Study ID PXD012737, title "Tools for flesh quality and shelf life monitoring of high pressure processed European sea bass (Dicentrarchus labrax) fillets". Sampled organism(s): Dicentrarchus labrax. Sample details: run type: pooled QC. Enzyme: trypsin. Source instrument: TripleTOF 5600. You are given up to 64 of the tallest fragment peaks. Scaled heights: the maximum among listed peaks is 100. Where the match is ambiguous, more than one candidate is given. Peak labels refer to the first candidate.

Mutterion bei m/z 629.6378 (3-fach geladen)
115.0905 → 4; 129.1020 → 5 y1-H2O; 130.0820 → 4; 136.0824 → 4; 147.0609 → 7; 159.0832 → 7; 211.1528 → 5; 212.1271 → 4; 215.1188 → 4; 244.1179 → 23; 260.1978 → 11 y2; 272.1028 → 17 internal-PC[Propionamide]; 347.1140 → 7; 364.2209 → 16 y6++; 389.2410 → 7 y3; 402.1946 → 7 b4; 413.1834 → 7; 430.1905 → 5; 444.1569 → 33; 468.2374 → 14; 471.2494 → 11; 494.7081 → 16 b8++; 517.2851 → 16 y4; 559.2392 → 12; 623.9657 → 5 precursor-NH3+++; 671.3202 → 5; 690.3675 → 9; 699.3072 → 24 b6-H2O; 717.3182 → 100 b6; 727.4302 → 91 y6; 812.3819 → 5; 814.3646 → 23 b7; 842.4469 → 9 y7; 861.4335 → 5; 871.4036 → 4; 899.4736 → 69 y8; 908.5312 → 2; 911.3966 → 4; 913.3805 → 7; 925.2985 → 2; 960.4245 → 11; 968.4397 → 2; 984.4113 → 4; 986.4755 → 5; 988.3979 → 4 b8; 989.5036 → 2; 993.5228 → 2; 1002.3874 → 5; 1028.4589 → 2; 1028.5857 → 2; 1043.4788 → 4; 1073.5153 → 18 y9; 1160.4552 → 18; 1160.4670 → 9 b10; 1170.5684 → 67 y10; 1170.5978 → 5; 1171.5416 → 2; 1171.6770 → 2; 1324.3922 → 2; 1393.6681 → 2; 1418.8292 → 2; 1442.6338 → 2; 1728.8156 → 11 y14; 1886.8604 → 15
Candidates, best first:
#1 GTDKWEPC[Propionamide]GDPIQELK (confidence 99%)
Molecular formula: C82H127N21O28S
Error: +1.9 ppm
Intensity explained: 65%
Source protein: Titin (A0A8P4FY84)
Residues: 6362-6377
Taxon: Dicentrarchus labrax
Observed mass: 1885.892 Da
Order not shown by the fragments: G1-T2, D3-K4, W5-E6, P11-I12, L15-K16